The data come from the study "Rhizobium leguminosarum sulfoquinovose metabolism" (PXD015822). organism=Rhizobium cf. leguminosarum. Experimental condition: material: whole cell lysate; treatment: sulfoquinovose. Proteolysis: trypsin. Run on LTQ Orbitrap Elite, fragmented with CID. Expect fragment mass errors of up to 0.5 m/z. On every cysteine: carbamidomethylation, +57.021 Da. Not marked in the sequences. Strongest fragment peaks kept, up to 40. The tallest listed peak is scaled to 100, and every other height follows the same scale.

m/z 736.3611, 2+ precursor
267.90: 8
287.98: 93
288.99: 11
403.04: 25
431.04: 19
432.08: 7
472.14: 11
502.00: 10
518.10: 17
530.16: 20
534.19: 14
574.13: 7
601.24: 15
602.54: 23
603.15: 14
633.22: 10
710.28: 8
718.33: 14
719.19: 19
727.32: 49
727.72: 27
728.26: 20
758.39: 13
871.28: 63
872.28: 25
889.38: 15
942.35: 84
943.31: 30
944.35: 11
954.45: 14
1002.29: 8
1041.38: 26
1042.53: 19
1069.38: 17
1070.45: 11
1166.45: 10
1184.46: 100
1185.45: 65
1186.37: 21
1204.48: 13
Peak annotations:
287.98,y2 +LR
403.04,y3 +D
518.10,y4 +D
633.22,y5 +D
871.28,y7 +HT
942.35,y8 +A
472.14,y8(2+)
1041.38,y9 +V
1204.48,y10 +Y
603.15,y10(2+)
267.90,b3 +PGI
431.04,b4 +Y
530.16,b5 +V
601.24,b6 +A
954.45,b9 +HTD
1069.38,b10 +D
1184.46,b11 +D
1166.45,b11-H2O
710.28,a7
727.32,parent-H2O(2+)
432.08,b4 M+1
872.28,y7 M+1
943.31,y8 M+1
1042.53,y9 M+1
1070.45,b10 M+1
1185.45,b11 M+1
Proposed peptides:
1) PGIYVAHTDDDLR, probability 99%
Bond coverage: 8 of 12; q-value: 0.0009; Neutral mass: 1470.708 Da